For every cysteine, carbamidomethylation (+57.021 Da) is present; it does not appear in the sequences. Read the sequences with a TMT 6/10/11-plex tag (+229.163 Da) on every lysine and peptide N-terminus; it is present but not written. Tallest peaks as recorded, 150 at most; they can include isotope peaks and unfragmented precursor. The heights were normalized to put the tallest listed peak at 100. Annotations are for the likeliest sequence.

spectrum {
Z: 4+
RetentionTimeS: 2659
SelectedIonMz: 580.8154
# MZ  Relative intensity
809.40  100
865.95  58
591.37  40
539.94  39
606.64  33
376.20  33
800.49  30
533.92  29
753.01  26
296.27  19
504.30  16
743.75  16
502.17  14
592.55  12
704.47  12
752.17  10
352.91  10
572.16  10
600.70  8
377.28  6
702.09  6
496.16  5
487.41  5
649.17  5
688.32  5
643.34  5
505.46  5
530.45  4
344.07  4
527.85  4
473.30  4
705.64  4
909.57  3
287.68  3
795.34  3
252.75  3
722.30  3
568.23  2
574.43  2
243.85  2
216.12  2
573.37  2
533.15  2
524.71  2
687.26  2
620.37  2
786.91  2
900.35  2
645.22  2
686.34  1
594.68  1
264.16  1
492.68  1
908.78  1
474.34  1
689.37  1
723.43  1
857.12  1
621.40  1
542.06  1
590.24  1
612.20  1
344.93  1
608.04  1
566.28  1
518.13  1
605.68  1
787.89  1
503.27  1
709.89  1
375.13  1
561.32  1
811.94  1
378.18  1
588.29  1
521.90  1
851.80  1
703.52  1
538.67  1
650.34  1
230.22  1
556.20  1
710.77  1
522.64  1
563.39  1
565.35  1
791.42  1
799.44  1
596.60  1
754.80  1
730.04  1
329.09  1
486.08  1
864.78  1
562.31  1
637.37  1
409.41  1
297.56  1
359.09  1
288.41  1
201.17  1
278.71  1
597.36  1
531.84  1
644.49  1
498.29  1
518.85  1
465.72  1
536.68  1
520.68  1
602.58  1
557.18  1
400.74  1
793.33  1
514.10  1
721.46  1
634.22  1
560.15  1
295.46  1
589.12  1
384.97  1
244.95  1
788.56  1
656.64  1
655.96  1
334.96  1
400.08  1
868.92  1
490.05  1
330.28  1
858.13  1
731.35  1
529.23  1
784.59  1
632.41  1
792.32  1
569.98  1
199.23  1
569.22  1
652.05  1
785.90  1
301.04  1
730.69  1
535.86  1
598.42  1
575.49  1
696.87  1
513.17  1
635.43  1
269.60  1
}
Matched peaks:
376.20: y1
504.30: y2
252.75: y2++
591.37: y3
296.27: y3++
704.47: y4
352.91: y4++
533.92: y12+++
572.16: y13+++
722.30: b4
702.09: b10++
752.17: b11++
743.75: b11-H2O++ or b11-NH3++
377.28: y1 isotope
505.46: y2 isotope
592.55: y3 isotope
705.64: y4 isotope
723.43: b4 isotope
Sequences that fit: {"VYDDAHNMLNTLISQK": "high"}
Elemental formula: C96[13C]8H168N24[15N]2O31S
Calculated mass: 2319.2299 Da
Precursor error: +1.1 ppm
Matched intensity: 35%
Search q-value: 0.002
Protein: Methionine synthase (MTR, Q99707)
Location: 1009-1024
Protein's organism: Homo sapiens
Order not shown by the fragments: V1-D3, A5-N10

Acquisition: Taxonomy: Homo sapiens. Experimental condition: material: cell line lysate. Peptides were produced with trypsin as the protease. Precursors were fragmented using CID; instrument: Orbitrap Fusion. Expect fragment mass errors of up to 0.5 m/z.